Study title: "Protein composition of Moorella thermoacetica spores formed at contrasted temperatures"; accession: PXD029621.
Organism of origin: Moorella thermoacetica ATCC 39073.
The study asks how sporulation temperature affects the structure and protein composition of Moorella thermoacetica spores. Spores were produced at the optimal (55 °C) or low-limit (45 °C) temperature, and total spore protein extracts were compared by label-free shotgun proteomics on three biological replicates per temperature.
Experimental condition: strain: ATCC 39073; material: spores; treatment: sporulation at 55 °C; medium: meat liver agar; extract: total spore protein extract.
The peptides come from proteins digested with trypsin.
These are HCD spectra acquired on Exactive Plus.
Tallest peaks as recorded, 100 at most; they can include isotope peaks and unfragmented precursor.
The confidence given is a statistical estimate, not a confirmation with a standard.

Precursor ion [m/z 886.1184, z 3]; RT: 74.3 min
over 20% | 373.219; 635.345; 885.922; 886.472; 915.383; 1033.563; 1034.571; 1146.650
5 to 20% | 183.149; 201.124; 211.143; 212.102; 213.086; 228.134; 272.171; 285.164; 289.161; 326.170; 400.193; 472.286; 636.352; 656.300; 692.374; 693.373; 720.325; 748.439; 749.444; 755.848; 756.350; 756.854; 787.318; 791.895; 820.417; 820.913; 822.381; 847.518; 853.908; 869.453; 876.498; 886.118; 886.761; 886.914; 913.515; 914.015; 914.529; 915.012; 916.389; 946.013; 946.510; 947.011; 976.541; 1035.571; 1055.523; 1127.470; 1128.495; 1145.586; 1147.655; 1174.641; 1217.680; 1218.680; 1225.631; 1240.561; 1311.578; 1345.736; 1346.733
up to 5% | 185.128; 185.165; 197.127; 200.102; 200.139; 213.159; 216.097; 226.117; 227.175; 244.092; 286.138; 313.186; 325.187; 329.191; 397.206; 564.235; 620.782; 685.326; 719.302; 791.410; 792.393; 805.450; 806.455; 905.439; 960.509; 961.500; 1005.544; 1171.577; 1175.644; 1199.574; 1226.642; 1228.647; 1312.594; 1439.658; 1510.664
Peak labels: 272.171 y2 +PR, 373.219 y3 +T, 472.286 y4 +V, 635.345 y5 +Y, 748.439 y6 +I, 847.518 y7 +V, 976.541 y8 +E, 1033.563 y9 +G, 1146.650 y10 +L, 1217.680 y11 +A, 1345.736 y12 +Q, 285.164 b2 +RQ, 400.193 b3 +D, 787.318 b7, 915.383 b8 +Q, 1127.470 b10 +PD, 564.235 b10^2, 1240.561 b11 +L, 620.782 b11^2, 1311.578 b12 +A, 656.300 b12^2, 1439.658 b13 +Q, 720.325 b13^2, 1510.664 b14 +A, 755.848 b14^2, 905.439 b17^2 +LGE, 228.134 y4-NH3^2, 886.118 prec^3, 185.128 internal-LA, 185.165 internal-VI-CO, 200.102 internal-AQ, 201.124 internal-VT, 213.086 internal-PD, 213.159 internal-VI, 216.097 internal-SQ, 226.117 internal-QP, 244.092 internal-QD, 286.138 internal-GEV, 313.186 internal-LAQ, 326.170 internal-PDL, 397.206 internal-PDLA, 636.352 y5 13C, 749.444 y6 13C, 756.350 b14^2 13C, 756.854 b14^2 13C2, 916.389 b8 13C, 1034.571 y9 13C, 1035.571 y9 13C2, 1147.655 y10 13C, 1218.680 y11 13C, 1346.733 y12 13C
Assignment: RQDGSQDQPDLAQALGEVIYVTPR
Match confidence: 99%
Formula: C113H182N34O40
Monoisotopic mass: 2655.3253 Da
Precursor mass error: +3.1 ppm
Bond coverage: 17 of 23
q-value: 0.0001
Protein: PhoH-like protein (Moth_0593, Q2RKW6)
Position in protein: 93-116
Species: Moorella thermoacetica
Residues whose order the peaks leave open: R1-Q2, G4-D7, P9-D10, P23-R24